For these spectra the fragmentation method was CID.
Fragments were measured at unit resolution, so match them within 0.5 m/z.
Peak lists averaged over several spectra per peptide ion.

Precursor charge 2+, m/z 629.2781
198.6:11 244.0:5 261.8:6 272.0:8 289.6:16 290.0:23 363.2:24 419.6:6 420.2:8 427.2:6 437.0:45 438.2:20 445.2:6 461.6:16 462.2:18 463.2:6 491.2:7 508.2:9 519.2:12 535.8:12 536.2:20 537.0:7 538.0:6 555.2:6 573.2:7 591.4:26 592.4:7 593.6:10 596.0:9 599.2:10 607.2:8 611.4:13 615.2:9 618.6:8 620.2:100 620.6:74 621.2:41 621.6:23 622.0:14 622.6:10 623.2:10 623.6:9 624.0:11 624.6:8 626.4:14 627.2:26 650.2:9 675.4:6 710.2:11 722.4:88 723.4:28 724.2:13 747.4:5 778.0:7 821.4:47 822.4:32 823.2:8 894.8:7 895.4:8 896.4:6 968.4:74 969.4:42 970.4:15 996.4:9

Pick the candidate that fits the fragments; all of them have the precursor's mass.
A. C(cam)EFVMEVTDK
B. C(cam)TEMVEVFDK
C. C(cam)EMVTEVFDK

Best fit: A
b and y ions that find a matching peak: 12 for A, 4 for B and 7 for C.

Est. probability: 99%
Annotation:
- 620.2: p-H2O^2
- 722.4: y6
- 968.4: y8
- 821.4: y7
- 437.0: b3
- 969.4: y8 isotope
- 822.4: y7 isotope
- 723.4: y6 isotope
- 591.4: y5
- 363.2: y3
- 290.0: b2
- 536.2: b4
- 462.2: y4
- 508.2: a4
- 996.4: b8
- 272.0: b2-H2O
- 895.4: b7
- 573.2: y5-H2O
- 592.4: y5 isotope
- 463.2: y4 isotope
- 445.2: y4-NH3
- 244.0: y2-H2O